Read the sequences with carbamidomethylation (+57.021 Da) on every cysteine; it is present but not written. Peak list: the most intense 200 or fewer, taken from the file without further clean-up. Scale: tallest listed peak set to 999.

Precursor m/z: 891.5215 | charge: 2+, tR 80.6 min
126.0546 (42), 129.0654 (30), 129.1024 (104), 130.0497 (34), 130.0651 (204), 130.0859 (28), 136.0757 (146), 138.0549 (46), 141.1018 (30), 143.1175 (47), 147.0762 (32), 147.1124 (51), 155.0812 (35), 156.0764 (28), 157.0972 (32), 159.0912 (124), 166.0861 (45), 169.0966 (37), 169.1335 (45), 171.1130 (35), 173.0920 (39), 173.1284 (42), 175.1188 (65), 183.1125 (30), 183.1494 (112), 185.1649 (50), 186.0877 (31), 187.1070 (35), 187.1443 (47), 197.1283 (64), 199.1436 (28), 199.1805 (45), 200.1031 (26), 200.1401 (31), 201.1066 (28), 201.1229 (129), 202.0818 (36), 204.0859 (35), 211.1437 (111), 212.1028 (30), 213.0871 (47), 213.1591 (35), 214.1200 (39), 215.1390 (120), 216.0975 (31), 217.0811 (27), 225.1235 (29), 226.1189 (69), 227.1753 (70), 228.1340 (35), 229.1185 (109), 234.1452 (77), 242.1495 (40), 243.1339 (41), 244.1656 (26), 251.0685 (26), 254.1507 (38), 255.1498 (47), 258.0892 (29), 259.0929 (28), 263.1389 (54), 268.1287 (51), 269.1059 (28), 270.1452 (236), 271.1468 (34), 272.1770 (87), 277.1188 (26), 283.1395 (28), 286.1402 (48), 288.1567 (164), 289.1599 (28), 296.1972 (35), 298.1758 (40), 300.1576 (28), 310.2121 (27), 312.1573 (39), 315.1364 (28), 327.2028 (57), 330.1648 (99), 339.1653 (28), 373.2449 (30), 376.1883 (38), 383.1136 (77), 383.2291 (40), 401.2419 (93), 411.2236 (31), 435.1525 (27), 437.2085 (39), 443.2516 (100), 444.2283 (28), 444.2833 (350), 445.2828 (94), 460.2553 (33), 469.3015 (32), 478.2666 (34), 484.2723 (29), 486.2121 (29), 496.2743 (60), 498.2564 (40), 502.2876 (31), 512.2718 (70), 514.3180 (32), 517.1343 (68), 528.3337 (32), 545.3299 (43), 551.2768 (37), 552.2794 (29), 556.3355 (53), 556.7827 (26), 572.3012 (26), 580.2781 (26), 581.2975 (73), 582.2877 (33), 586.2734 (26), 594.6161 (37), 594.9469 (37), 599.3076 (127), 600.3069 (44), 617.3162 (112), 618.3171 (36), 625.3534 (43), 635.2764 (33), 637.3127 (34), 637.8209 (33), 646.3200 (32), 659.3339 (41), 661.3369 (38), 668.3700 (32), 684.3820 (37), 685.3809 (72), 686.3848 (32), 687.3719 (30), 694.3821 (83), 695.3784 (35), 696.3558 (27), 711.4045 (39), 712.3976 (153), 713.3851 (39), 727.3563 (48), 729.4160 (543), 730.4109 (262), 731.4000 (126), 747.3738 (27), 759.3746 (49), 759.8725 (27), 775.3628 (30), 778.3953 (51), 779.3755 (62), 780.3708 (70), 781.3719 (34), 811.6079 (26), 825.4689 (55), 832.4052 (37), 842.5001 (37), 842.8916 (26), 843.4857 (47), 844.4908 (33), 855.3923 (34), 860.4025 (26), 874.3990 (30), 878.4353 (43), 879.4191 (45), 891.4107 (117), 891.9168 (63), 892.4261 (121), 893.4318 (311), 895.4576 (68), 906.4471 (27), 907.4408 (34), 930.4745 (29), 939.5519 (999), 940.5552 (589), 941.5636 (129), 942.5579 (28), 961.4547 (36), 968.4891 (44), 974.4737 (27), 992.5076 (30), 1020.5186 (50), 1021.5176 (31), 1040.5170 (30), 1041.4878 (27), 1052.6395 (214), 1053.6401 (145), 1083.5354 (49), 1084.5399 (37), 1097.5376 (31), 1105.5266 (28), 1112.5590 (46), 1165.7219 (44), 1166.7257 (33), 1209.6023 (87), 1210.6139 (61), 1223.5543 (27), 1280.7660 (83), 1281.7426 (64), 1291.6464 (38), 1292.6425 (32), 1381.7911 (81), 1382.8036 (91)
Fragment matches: y1 at 147.11, y2 at 234.15, y4 at 444.28, y5 at 545.33, y7 at 729.42, y8 at 842.50, y9 at 939.55, y10 at 1052.64, y11 at 1165.72, y13 at 1381.79, b3 at 288.16, b4 at 401.24, b5 at 502.29, b6 at 617.32, b8 at 843.49, y1-H2O at 129.10, y1-NH3 at 130.09, y7-H2O at 711.40, b3-H2O at 270.15, b4-H2O at 383.23, b5-H2O at 484.27, b6-H2O at 599.31, b7-H2O at 712.40, b8-H2O at 825.47, a2 at 147.08, a4 at 373.24, internal-SL-CO at 173.13, internal-SL-H2O at 183.11, internal-LP-CO at 183.15, internal-LT-CO at 187.14, internal-LT-H2O at 197.13, internal-LL-CO at 199.18, internal-SL at 201.12, internal-LP at 211.14, internal-LT at 215.14, internal-TD at 217.08, internal-LL at 227.18, internal-DL at 229.12, internal-PST-H2O at 268.13, internal-PST at 286.14, internal-LPS at 298.18, internal-LTD-H2O at 312.16, internal-LTD at 330.16, internal-LLTD at 443.25, internal-PLPST at 496.27, b3-H2O M+1 at 271.15, b3 M+1 at 289.16, y4 M+1 at 445.28, b6-H2O M+1 at 600.31, b6 M+1 at 618.32, b8 M+1 at 844.49, y9 M+1 at 940.56, y9 M+2 at 941.56, y10 M+1 at 1053.64, y11 M+1 at 1166.73, y13 M+1 at 1382.80
Proposed sequence: SSLLTDLLPLPSTPISK [high]
PTMs: none | Elemental formula: C81H140N18O26 | Precursor error: +5.5 ppm | Explained intensity: 49% | Backbone bonds with an ion: 12 of 16 | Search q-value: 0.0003 | Neutral mass: 1781.028 Da

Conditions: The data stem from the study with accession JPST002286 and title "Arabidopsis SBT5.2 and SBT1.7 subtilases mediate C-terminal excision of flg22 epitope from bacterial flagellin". The sample: organism: Arabidopsis thaliana; strain: Columbia; material: leaf apoplastic fluid; genotype: wild type; extract: Lys-C/trypsin digest. The protease here was trypsin. Instrument: Q Exactive (fragmentation by HCD).